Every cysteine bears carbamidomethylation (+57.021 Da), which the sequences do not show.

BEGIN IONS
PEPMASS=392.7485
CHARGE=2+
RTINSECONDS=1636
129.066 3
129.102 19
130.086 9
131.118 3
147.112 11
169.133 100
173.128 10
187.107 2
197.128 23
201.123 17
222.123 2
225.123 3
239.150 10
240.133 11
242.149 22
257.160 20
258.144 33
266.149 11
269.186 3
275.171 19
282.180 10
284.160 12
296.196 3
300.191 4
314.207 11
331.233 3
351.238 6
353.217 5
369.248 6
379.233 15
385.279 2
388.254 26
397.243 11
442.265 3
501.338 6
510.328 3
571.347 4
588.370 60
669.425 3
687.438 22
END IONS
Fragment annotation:
147.112	y1 +K
275.171	y2 +Q
388.254	y3 +I
501.338	y4 +I
588.370	y5 +S
687.438	y6 +V
197.128	b2 +PV
284.160	b3 +S
397.243	b4 +I
510.328	b5 +I
129.102	y1-H2O
130.086	y1-NH3
257.160	y2-H2O
258.144	y2-NH3
571.347	y5-NH3
669.425	y6-H2O
266.149	b3-H2O
379.233	b4-H2O
169.133	a2
369.248	a4
173.128	internal SI-CO
187.107	internal VS
201.123	internal SI
242.149	internal IQ
282.180	internal VSI-H2O
296.196	internal SII-H2O
300.191	internal VSI
314.207	internal SII
442.265	internal SIIQ
Ranking: {"PVSIIQK": "secure, 99%"}
Calculated mass: 783.4854 Da
Backbone bonds with an ion: 6 of 6
Protein match: Isoleucine--tRNA ligase, cytoplasmic (IARS1, P41252)
Taxon: Homo sapiens
Order taken from the database: none

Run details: The origin of the sample is Homo sapiens. Note that fragmentation was by HCD.